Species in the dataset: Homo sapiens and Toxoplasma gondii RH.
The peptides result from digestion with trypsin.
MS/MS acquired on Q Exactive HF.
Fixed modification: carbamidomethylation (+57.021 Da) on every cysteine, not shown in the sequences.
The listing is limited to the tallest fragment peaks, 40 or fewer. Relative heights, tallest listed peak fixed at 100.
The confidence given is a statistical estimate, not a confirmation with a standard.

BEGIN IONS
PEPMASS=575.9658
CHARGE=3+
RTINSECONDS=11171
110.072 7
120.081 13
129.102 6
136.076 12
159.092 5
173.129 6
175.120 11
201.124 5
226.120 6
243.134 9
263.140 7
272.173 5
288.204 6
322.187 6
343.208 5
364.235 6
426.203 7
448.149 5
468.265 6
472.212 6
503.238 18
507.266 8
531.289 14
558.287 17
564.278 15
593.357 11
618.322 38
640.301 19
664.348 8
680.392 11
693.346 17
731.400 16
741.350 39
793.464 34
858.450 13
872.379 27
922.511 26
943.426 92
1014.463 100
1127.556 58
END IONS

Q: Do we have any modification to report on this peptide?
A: Nope.

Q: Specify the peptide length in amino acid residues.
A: It has 16 residues.

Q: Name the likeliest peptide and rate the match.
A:
1. VGSIELLAAMTHCAPR (confidence 0.99)

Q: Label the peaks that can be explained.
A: imm H 110.07, a2 129.10, int(SI-CO) 173.13, y1 175.12, int(SI) 201.12, b3-H2O 226.12, int(IE) 243.13, y2 272.17, y3 343.21, y8++ 472.21, y4 503.24, y10++ 564.28, y5 640.30, y6 741.35, y7 872.38, y8 943.43, y9 1014.46, y10 1127.56

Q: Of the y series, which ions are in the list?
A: y1, y2, y3, y4, y5, y6, y7, y8, y9 and y10.